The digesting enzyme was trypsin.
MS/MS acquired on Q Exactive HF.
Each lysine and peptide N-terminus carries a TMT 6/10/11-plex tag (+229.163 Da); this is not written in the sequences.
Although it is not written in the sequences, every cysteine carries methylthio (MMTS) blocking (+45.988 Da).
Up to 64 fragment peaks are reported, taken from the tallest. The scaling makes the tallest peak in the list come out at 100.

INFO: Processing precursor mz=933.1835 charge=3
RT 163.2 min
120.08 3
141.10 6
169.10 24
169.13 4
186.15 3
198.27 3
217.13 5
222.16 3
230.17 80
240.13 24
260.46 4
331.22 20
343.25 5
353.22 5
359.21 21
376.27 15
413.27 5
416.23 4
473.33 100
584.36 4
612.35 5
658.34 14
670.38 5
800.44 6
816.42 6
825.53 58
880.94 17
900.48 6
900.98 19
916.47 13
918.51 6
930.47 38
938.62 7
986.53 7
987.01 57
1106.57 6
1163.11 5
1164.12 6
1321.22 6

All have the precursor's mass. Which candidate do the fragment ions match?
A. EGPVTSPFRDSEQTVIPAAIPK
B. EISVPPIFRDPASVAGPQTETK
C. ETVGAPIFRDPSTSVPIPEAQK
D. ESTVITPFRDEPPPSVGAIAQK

A
Number of matched b and y ions: 15 for A, 2 for B, 2 for C and 2 for D.

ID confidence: high
Peak identities: 376.27 is y1, 473.33 is y2, 825.53 is y6, 413.27 is y6(2+), 938.62 is y7, 359.21 is b1, 416.23 is b2, 612.35 is b4, 800.44 is b6, 658.34 is b10(2+), 880.94 is b14(2+), 930.47 is b15(2+), 987.01 is b16(2+), 1106.57 is b19(2+), 1163.11 is b20(2+), 331.22 is a1, 584.36 is a4, 141.10 is internal PA-CO, 169.10 is internal PA, 240.13 is internal PAA, 353.22 is internal IPAA, 120.08 is immonium F, 230.17 is intact tag